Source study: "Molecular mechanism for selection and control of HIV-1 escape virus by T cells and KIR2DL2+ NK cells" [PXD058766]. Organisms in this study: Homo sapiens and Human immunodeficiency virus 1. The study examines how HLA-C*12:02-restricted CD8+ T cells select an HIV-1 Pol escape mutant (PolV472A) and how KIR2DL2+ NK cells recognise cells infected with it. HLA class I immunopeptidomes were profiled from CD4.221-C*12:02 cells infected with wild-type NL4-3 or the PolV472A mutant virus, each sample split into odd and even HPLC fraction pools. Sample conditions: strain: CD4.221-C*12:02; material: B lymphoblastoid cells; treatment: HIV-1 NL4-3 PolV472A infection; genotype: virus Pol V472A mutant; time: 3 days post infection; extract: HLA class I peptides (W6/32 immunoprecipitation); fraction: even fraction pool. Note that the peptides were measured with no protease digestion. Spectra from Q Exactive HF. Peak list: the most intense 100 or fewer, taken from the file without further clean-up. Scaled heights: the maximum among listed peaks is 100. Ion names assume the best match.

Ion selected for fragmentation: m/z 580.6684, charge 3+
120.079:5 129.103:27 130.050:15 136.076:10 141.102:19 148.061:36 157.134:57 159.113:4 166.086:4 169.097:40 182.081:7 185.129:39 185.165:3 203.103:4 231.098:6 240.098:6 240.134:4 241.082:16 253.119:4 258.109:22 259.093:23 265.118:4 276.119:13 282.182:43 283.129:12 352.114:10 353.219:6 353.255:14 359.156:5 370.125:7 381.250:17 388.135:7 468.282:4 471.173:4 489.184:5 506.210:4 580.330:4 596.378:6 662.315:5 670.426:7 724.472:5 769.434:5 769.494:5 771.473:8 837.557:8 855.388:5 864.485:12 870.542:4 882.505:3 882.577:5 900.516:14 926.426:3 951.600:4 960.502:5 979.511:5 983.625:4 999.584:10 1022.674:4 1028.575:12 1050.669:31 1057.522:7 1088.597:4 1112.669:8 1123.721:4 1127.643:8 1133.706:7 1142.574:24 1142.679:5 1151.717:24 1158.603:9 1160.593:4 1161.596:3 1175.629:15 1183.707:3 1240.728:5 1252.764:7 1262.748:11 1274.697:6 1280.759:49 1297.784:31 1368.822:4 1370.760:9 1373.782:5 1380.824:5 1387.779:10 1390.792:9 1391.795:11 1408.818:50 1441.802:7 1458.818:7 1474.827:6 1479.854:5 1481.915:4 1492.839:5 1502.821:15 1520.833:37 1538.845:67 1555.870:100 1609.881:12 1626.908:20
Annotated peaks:
y1-H2O 130.050
internal AP-CO 141.102
y1 148.061
a2 157.134
internal AP 169.097
b2 185.129
internal TE-CO 203.103
internal TE 231.098
internal APA 240.134
y2-H2O 258.109
y2-NH3 259.093
y2 276.119
b3 282.182
b4 353.219
internal TEQ 359.156
internal PALV 381.250
y3-NH3 388.135
internal PALVS 468.282
y4-NH3 489.184
y4 506.210
internal PALVSK 596.378
y14-H2O++ 769.434
y8 960.502
y9 1088.597
y10-NH3 1158.603
y10 1175.629
y11 1274.697
y12-NH3 1370.760
y12 1387.779
y13-NH3 1441.802
y13 1458.818
y14-NH3 1538.845
y14 1555.870
y15-NH3 1609.881
y15 1626.908
Best candidate: IAPALVSKKLNVTEQE - 0.99
Calculated monoisotopic mass: 1738.9829 Da; Error: +0.3 ppm; Explained intensity: 50%; Cleavages seen: 11 of 15; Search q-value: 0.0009; From protein: Alpha-enolase (ENO1, P06733); Protein positions: 73-88; Residues whose order the peaks leave open: K9-V12, T13-E14